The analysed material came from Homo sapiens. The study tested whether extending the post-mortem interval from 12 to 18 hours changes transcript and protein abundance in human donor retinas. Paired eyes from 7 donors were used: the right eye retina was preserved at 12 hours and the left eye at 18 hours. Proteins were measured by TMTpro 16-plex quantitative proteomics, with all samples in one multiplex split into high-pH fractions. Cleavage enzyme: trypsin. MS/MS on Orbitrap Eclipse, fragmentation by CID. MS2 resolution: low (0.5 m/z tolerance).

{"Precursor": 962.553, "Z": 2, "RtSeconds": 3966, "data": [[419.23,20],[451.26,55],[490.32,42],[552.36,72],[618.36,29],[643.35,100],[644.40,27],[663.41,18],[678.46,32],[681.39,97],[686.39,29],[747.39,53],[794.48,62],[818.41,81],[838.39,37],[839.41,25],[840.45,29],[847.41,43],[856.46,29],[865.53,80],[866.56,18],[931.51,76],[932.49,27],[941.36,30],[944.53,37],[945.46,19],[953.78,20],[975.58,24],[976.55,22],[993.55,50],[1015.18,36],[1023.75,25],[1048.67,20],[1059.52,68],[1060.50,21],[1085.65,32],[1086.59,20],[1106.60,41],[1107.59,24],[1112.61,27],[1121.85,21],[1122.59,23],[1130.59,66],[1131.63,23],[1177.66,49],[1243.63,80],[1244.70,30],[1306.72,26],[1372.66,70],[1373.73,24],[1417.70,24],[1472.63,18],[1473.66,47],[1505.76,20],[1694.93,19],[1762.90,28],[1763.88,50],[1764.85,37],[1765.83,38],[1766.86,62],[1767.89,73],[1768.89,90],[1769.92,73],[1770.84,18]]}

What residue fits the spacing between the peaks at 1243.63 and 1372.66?
The interval measures 129.03 and matches glutamate (E), residue mass 129.04.

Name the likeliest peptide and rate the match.
#1 [+304.2071]-NAQEALQAIETK[+304.2071] | 99%

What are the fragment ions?
451.26 [y1]; 552.36 [y2]; 681.39 [y3]; 794.48 [y4]; 865.53 [y5]; 993.55 [y6]; 1106.60 [y7]; 1177.66 [y8]; 1306.72 [y9]; 1505.76 [y11]; 419.23 [b1]; 490.32 [b2]; 618.36 [b3]; 747.39 [b4]; 818.41 [b5]; 931.51 [b6]; 1059.52 [b7]; 1130.59 [b8]; 1243.63 [b9]; 1372.66 [b10]; 1473.66 [b11]; 663.41 [y3-H2O]; 975.58 [y6-H2O]; 1417.70 [y10-NH3]; 1112.61 [b8-H2O]; 953.78 [p-H2O++]; 866.56 [y5 M+1]; 932.49 [b6 M+1]; 1060.50 [b7 M+1]; 1107.59 [y7 M+1]; 1131.63 [b8 M+1]; 1244.70 [b9 M+1]; 1373.73 [b10 M+1]

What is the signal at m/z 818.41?
m/z 818.41, ion b5, the first 5 residues (NAQEA), charge 1+.

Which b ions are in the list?
b1, b2, b3, b4, b5, b6, b7, b8, b9, b10 and b11.

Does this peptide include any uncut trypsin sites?
The peptide contains none.

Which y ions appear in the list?
y1, y2, y3, y4, y5, y6, y7, y8, y9 and y11.